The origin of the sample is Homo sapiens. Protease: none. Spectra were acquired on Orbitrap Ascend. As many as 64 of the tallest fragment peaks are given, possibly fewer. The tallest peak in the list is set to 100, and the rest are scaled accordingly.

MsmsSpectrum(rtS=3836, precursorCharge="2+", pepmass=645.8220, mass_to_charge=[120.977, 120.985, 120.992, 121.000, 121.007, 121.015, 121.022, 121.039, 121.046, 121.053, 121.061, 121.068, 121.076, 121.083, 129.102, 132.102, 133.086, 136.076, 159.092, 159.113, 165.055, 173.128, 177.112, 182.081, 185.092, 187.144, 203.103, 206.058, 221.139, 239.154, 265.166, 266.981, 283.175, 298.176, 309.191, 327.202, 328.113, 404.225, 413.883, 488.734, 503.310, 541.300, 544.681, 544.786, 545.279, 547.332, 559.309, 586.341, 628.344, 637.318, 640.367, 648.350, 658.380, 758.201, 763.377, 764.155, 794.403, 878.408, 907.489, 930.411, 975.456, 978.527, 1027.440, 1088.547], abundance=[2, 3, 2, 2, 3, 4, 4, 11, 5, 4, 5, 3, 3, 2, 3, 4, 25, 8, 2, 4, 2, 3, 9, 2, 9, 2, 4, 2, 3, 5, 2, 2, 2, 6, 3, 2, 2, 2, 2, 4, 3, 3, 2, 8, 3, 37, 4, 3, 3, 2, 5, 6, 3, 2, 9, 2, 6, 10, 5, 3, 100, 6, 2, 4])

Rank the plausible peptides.
TTLPDDMITQR
Chance of being right: 0.99
Other candidates: none in contention

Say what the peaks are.
y8 (975.456) | y7 (878.408) | b2-H2O (185.092) | y6 (763.377) | b3-H2O (298.176) | y5 (648.350) | b2 (203.103) | y9 (1088.547) | y3 (404.225) | internal-PDD (328.113)

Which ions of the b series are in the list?
b2.

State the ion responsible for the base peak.
The ion at m/z 975.456 is y8, corresponding to the last 8 residues (PDDMITQR), charge 1+.

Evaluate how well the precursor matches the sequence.
Taking 645.8216 as the calculated m/z, the error equals +0.7 ppm.